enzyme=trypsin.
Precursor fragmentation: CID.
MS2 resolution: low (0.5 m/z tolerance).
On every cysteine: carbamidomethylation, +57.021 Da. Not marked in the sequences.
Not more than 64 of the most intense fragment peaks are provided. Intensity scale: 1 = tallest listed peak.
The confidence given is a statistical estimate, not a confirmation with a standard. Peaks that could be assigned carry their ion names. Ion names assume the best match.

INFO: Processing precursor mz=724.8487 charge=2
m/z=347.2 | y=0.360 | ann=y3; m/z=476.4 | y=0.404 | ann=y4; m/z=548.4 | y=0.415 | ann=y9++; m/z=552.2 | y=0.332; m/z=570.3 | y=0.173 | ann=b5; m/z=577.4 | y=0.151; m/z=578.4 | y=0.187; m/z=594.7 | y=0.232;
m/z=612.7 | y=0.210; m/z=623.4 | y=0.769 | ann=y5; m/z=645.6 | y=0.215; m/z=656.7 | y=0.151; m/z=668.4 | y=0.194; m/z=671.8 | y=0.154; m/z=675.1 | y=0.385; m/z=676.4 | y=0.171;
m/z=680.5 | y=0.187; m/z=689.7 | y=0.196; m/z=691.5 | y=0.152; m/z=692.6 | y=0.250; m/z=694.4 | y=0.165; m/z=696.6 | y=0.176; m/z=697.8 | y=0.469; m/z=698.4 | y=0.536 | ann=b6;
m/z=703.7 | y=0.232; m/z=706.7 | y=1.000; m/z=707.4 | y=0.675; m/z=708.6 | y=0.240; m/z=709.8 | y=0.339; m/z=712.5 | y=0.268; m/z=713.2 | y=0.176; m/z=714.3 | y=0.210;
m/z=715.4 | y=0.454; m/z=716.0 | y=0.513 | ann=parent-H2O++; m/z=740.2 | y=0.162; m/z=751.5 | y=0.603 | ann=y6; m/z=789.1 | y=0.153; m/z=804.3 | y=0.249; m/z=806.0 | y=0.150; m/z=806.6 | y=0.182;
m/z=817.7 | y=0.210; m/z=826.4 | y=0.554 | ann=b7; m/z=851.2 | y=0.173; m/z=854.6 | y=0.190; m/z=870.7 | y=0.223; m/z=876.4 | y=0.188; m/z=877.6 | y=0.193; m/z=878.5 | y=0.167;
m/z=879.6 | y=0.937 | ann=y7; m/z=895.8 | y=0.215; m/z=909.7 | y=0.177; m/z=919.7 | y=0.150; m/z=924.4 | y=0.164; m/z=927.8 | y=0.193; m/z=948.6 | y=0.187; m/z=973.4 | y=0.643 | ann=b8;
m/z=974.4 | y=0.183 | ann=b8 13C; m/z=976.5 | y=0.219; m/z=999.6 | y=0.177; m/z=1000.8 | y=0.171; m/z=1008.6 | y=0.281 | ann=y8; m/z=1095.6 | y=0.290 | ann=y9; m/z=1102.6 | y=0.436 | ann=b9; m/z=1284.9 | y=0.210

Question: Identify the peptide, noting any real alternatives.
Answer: (pyro)-QLESEQQFESLK [high]

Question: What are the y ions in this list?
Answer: y3, y4, y5, y6, y7, y8 and y9.